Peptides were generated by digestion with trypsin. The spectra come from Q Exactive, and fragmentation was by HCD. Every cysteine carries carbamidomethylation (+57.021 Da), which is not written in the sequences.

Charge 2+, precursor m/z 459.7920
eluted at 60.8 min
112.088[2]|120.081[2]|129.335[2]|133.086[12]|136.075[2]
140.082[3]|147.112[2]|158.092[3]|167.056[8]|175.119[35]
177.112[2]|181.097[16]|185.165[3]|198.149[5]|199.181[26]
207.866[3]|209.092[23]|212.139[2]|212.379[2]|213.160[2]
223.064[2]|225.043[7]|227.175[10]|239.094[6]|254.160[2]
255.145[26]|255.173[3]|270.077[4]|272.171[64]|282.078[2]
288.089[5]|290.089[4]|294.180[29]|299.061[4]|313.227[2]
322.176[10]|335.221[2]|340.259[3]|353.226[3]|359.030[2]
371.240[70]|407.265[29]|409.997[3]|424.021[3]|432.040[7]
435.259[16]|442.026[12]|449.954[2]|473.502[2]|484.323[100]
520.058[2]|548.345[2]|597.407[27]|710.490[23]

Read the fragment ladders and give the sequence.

With a charge of 2+, the precursor at m/z 459.7920 amounts to 917.569 Da as a neutral molecule.

Here is the y series, read from the C-terminus and starting from water plus a proton (19.018):
y1 175.119: +156.101 = R
y2 272.171: +97.052 = P
y3 371.240: +99.069 = V
y4 484.323: +113.083 = L/I
y5 597.407: +113.084 = L/I
y6 710.490: +113.083 = L/I
MH+ - last y ion: 208.09 = a gap that may be A + H (this step gives no order)

b ladder (N-terminus first), start = proton (1.007):
b2 209.092: +208.085 = a gap that may be A + H (this step gives no order)
b3 322.176: +113.084 = L/I
b4 435.259: +113.083 = L/I
b5 548.345: +113.086 = L/I
Spacing between the final b ion and MH+ minus water: 352.22 = residues left unassigned

Combined: <208.085>LLLVPR. These steps give only the mass of each gap. Any L could be I.

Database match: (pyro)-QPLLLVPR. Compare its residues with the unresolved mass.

(pyro)-QP weighs 208.085, for the gap of 208.085.
Peptide mass: 917.570 Da (calculated).

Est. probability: 99%
Explained peaks: {"112.088": "immonium R-NH3", "158.092": "y1-NH3", "175.119": "y1", "181.097": "a2", "185.165": "int LV-CO", "199.181": "int LL-CO", "209.092": "b2", "213.160": "int LV", "227.175": "int LL", "254.160": "y2-H2O", "255.145": "y2-NH3", "272.171": "y2", "294.180": "a3", "322.176": "b3", "340.259": "int LLL", "353.226": "y3-H2O", "371.240": "y3", "407.265": "a4", "435.259": "b4", "484.323": "y4", "548.345": "b5", "597.407": "y5", "710.490": "y6"}